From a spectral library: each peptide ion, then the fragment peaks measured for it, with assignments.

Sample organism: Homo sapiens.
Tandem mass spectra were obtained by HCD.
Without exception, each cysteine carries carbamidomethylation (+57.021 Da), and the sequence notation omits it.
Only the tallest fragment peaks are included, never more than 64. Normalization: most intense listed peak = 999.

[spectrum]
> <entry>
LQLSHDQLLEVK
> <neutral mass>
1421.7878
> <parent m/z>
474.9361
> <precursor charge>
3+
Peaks
101.0711 : 210 Imm-Q
102.0551 : 350 Imm-E
110.0714 : 335 Imm-H
115.0751 : 128
120.0807 : 586
129.0657 : 111
129.1020 : 933 y1-H2O
130.0861 : 562 y1-NH3
131.1178 : 549
133.0854 : 121
136.0753 : 424
143.1175 : 151
147.1124 : 999 y1
173.1283 : 134 LS-CO internal
183.1488 : 115
185.1644 : 412
187.1439 : 233
197.1278 : 195
199.1797 : 147
201.1229 : 313 LS internal
208.0959 : 121
214.1546 : 150 a2
215.1393 : 248 LE-CO internal
225.1222 : 290 b2-NH3
229.1178 : 114 EV internal
242.1492 : 516 b2
243.1332 : 169 LE internal
246.1806 : 780 y2
249.1584 : 151
258.1069 : 105
260.1958 : 114
261.1553 : 108
325.6601 : 435
332.1923 : 192
357.2144 : 176 y3-H2O
375.2137 : 132
445.2732 : 172
457.2121 : 108
488.3056 : 146 y4
491.2707 : 691 y8++
503.2519 : 121
534.7875 : 409 y9++
556.3113 : 155
567.2744 : 102
581.2620 : 151
589.2954 : 139
590.3210 : 158
591.3286 : 608 y10++
601.3872 : 110 y5
607.2858 : 116
646.3557 : 261 y11-H2O++
646.8470 : 842 y11-NH3++
655.3565 : 105 y11++
692.2963 : 130
694.3438 : 169 b6
702.3640 : 118
718.3476 : 300
729.4462 : 107 y6
805.3806 : 198 b7-NH3
822.4028 : 106 b7
823.4001 : 153
844.4750 : 248 y7
936.4669 : 133
1047.4990 : 143
Certainty: secure

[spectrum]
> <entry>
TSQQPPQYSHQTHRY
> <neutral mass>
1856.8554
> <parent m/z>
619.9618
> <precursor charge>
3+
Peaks
116.0712 : 22
128.0820 : 13
129.0660 : 31
129.1027 : 16
143.0816 : 30
146.0925 : 46
161.0923 : 77 a2
171.0765 : 20 b2-H2O
189.0871 : 67 b2
208.1079 : 26
212.1021 : 12
216.0977 : 37 SQ internal
226.1175 : 23 QP internal
239.1140 : 56 TH internal
240.0977 : 73
255.1090 : 15
257.1245 : 99 QQ internal
275.2084 : 13
299.1352 : 57 b3-H2O
317.1448 : 36 b3
323.1731 : 24 QPP internal
334.1726 : 67
338.1826 : 19 y2
344.1577 : 19 SQQ internal
427.1933 : 15 b4-H2O
445.2054 : 72 b4
464.7215 : 12 y7++
471.8940 : 60
472.2289 : 61
475.2415 : 19 y3
508.5760 : 19
545.9172 : 27
546.2550 : 47 y8++
551.2624 : 53
551.5964 : 72
574.0483 : 12
576.2882 : 46 y4
601.2801 : 17 y9-H2O++
601.7736 : 50 y9-NH3++
610.2828 : 34 y9++
616.8016 : 39
625.8040 : 40
650.3003 : 19 y10-NH3++
658.8105 : 254 y10++
681.3195 : 17
698.3275 : 32 y11-H2O++
698.8272 : 67 y11-NH3++
704.3466 : 53 y5
707.3365 : 999 y11++
727.0458 : 19
736.3570 : 27
753.8497 : 15
762.3607 : 54 y12-H2O++
762.8560 : 216 y12-NH3++
771.3548 : 14
817.8729 : 17
818.3771 : 24
826.8814 : 66 y13-NH3++
841.4046 : 36 y6
928.4362 : 46 y7
1091.5026 : 40 y8
1219.5619 : 18 y9
1316.6078 : 47 y10
1413.6711 : 13 y11
Certainty: secure

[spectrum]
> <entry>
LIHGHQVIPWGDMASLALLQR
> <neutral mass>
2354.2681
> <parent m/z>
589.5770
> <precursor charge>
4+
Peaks
110.0719 : 69 Imm-H
125.0713 : 39
130.0656 : 25
136.0763 : 29
157.1341 : 78 LA-CO internal
158.0934 : 26 y1-NH3
159.0927 : 28 Imm-W
173.1298 : 157 SL-CO internal
175.1199 : 365 y1
185.1295 : 87 LA internal
199.1815 : 105 a2
201.1242 : 38 SL internal
224.1044 : 26
227.1769 : 37 b2
242.1519 : 79 LQ internal
254.1513 : 29 ASL-H2O internal
256.1454 : 155 PW-CO internal
267.1584 : 21
268.1422 : 32
269.1253 : 25
272.1064 : 27
272.1627 : 25 ASL internal
284.1410 : 211 PW internal
286.1523 : 107 y2-NH3
303.1797 : 278 y2
308.1413 : 24
314.1393 : 24
336.1364 : 92
341.1634 : 78 PWG internal
359.1368 : 24 WGD internal
381.2268 : 27
382.2150 : 22
393.2255 : 21 b7++
399.2366 : 72 y3-NH3
416.2641 : 629 y3
456.1908 : 922 PWGD internal
462.1682 : 19
478.2799 : 21 HQVI internal
508.1883 : 32
511.2356 : 30
512.3219 : 34 y4-NH3
529.3491 : 774 y4
535.2992 : 34
558.3177 : 70 b5
569.2766 : 22
583.3607 : 36 y5-NH3
587.2312 : 74 PWGDM internal
600.3864 : 999 y5
644.3713 : 20
658.2717 : 60 PWGDMA internal
672.3622 : 145
686.3746 : 114 b6
713.4714 : 171 y6
727.2921 : 106
757.4470 : 19 a7
785.4469 : 299 b7
800.5056 : 335 y7
853.5264 : 27 y8-H2O
870.5344 : 110 a8
871.5396 : 113 y8
881.5018 : 39 b8-NH3
898.5333 : 899 b8
1353.7344 : 22
2171.4324 : 23
Certainty: secure

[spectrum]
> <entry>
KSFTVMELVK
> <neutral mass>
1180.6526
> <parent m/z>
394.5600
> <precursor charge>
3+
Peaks
110.0723 : 96
120.0818 : 419 Imm-F
120.0885 : 38
127.3859 : 36
129.1031 : 664 y1-H2O
130.0869 : 378 y1-NH3
136.0765 : 109
139.6710 : 34
147.1135 : 693 y1
155.1183 : 50
167.1186 : 75
182.1011 : 38
185.1298 : 75
185.1660 : 70 LV-CO internal
187.1450 : 643
188.0753 : 55
198.1252 : 75 b2-H2O
199.1092 : 67 b2-NH3
207.1141 : 82
213.1616 : 43 LV internal
215.1400 : 269 EL-CO internal
216.1340 : 53 b2
223.6243 : 116 b4-H2O++
228.1722 : 51 y2-H2O
233.0962 : 124 ME-CO internal
243.1358 : 112 EL internal
246.1818 : 481 y2
251.1518 : 96
252.1115 : 54
261.0922 : 584 ME internal
266.1795 : 43
278.1560 : 84
278.7561 : 51
286.1794 : 62
298.2137 : 94
299.1726 : 94
303.6944 : 57
305.9930 : 94
327.1837 : 62
347.1855 : 69
359.2660 : 230 y3
374.1765 : 644 MEL internal
400.2341 : 60
416.2301 : 66
428.2308 : 276
434.0518 : 117
434.1092 : 100
446.2426 : 999 b4-H2O
464.2531 : 290 b4
470.2992 : 199 y4-H2O
473.2424 : 59 VMEL internal
488.3110 : 585 y4
535.3236 : 75 a5
545.3102 : 310 b5-H2O
563.3241 : 242 b5
575.3584 : 433
619.3549 : 690 y5
620.3487 : 102
718.4232 : 60 y6
745.5450 : 59
904.2003 : 66
1122.7234 : 69
Certainty: secure